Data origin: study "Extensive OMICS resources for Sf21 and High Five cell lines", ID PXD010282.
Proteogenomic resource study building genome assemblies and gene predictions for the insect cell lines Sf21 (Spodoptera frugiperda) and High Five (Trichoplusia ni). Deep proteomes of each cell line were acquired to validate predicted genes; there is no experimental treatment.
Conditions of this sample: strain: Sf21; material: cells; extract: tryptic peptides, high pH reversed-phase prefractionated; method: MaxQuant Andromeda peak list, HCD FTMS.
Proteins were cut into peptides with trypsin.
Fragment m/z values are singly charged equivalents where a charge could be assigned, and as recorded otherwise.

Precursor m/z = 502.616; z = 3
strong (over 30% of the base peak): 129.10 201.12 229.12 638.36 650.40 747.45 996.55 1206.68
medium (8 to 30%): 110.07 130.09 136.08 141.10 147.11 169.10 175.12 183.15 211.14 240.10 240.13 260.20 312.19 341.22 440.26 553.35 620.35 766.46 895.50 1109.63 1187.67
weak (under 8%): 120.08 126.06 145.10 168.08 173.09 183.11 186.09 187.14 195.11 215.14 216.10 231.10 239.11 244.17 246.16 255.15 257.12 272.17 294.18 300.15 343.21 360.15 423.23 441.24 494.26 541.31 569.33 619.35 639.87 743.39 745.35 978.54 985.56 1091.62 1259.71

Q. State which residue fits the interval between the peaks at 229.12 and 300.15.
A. Observed difference: 71.03. Matching residue: alanine (A). Residue mass: 71.04.

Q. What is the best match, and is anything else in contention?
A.
- VEAPLTEKPTPAPR, 99%

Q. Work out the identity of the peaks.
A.
638.36  y6
201.12  a2
229.12  b2
996.55  y9
1206.68  y11
440.26  y4
766.46  y7
183.15  internal-PL-CO
1109.63  y10
211.14  internal-PL
169.10  internal-AP
895.50  y8
141.10  internal-AP-CO
175.12  y1
620.35  y6-H2O
312.19  internal-PLT
294.18  internal-PLT-H2O
255.15  y2-NH3
569.33  internal-PLTEK
300.15  b3
272.17  y2
187.14  internal-LT-CO
343.21  y3
231.10  internal-TE
441.24  internal-PLTE
541.31  y5
1091.62  y10-H2O
1259.71  y12-H2O
215.14  internal-LT
978.54  y9-H2O

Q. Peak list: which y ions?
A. y1, y2, y3, y4, y5, y6, y7, y8, y9, y10 and y11.